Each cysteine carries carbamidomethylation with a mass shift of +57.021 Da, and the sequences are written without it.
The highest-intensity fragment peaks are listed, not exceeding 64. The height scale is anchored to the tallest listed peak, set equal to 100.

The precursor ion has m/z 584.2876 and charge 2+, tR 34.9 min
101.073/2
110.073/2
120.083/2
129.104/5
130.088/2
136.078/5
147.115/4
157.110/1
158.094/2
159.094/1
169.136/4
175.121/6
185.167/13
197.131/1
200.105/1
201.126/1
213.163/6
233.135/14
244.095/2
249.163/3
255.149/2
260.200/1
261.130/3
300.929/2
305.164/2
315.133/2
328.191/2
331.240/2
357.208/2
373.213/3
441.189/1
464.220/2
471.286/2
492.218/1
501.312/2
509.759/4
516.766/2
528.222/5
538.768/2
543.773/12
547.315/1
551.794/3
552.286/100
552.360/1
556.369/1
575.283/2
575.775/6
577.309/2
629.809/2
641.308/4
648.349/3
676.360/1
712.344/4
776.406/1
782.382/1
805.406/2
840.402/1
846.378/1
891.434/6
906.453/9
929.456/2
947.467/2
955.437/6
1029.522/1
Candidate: RNNM(ox)QWFR, strong, 90%
Mass error: +17.4 ppm
Intensity explained: 8%
Bond coverage: 2 of 7
Taxon: Carnobacterium maltaromaticum
Neutral mass: 1166.561 Da
Residues the ladder does not order: R1-W6
Annotated peaks:
101.073/2 [unassigned]
110.073/2 [unassigned]
120.083/2 [imm F]
129.104/5 [unassigned]
130.088/2 [unassigned]
136.078/5 [unassigned]
147.115/4 [unassigned]
157.110/1 [unassigned]
158.094/2 [y1-17]
159.094/1 [imm W]
169.136/4 [unassigned]
175.121/6 [y1]
185.167/13 [unassigned]
197.131/1 [unassigned]
200.105/1 [unassigned]
201.126/1 [unassigned]
213.163/6 [unassigned]
233.135/14 [unassigned]
244.095/2 [unassigned]
249.163/3 [unassigned]
255.149/2 [unassigned]
260.200/1 [unassigned]
261.130/3 [unassigned]
300.929/2 [unassigned]
305.164/2 [y2-17]
315.133/2 [unassigned]
328.191/2 [unassigned]
331.240/2 [unassigned]
357.208/2 [unassigned]
373.213/3 [unassigned]
441.189/1 [unassigned]
464.220/2 [unassigned]
471.286/2 [unassigned]
492.218/1 [unassigned]
501.312/2 [unassigned]
509.759/4 [unassigned]
516.766/2 [unassigned]
528.222/5 [unassigned]
538.768/2 [unassigned]
543.773/12 [unassigned]
547.315/1 [unassigned]
551.794/3 [unassigned]
552.286/100 [unassigned]
552.360/1 [unassigned]
556.369/1 [unassigned]
575.283/2 [prec-18^2]
575.775/6 [prec-17^2]
577.309/2 [unassigned]
629.809/2 [unassigned]
641.308/4 [unassigned]
648.349/3 [unassigned]
676.360/1 [unassigned]
712.344/4 [unassigned]
776.406/1 [unassigned]
782.382/1 [unassigned]
805.406/2 [unassigned]
840.402/1 [unassigned]
846.378/1 [b6]
891.434/6 [unassigned]
906.453/9 [unassigned]
929.456/2 [unassigned]
947.467/2 [unassigned]
955.437/6 [unassigned]
1029.522/1 [unassigned]

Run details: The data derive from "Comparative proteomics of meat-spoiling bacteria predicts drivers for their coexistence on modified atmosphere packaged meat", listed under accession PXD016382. The sample was digested using trypsin. Note that the data were acquired on Q Exactive HF-X with HCD fragmentation.